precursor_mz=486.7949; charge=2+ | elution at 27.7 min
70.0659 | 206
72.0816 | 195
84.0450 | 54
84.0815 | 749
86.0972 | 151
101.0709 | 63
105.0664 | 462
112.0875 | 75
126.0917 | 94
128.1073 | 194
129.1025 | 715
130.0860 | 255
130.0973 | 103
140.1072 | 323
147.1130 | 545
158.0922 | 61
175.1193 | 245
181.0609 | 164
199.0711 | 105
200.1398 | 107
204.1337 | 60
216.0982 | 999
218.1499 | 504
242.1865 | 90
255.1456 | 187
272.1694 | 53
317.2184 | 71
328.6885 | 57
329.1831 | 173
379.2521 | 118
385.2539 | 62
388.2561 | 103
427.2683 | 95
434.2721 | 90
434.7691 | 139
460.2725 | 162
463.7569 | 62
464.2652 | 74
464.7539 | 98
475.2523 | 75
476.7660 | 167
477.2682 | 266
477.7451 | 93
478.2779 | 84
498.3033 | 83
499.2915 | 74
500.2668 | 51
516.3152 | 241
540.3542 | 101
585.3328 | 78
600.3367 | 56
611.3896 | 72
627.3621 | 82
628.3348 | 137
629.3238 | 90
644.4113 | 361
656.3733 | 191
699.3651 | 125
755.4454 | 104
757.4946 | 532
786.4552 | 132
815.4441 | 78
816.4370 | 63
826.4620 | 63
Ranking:
1. SQLKQAVAK (confidence 99%)
Mods: none; Monoisotopic mass: 971.5764 Da; Mass error: -1.2 ppm; Share of listed intensity explained: 61%; Bond coverage: 7 of 8; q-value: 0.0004; Source protein: 26S proteasome non-ATPase regulatory subunit 12 (PSMD12, O00232); Species: Homo sapiens; Observed mass: 971.575 Da
Fragment assignments: 216.0982 b2; 84.0815 immonium K-NH3; 129.1025 y1-H2O; 147.1130 y1; 757.4946 y7; 218.1499 y2; 644.4113 y6; 130.0860 y1-NH3; 516.3152 y5; 72.0816 immonium V; 656.3733 b6; 329.1831 b3; 86.0972 immonium L/I; 434.7691 y8-NH3^2; 379.2521 y7^2; 200.1398 y2-H2O; 199.0711 b2-NH3; 755.4454 b7; 388.2561 y4; 427.2683 int(KQAV); 242.1865 int(LK); 478.2779 prec-NH3^2; 498.3033 int(QLKQ); 585.3328 b5; 499.2915 y5-NH3; 317.2184 y3; 101.0709 immonium Q; 328.6885 b6^2; 84.0450 immonium Q-NH3

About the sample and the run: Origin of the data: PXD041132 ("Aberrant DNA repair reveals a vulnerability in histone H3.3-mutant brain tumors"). The origin of the sample is Homo sapiens. The proteins were cleaved with trypsin. Mass spectrometer: Q Exactive HF. Fragmentation method: HCD.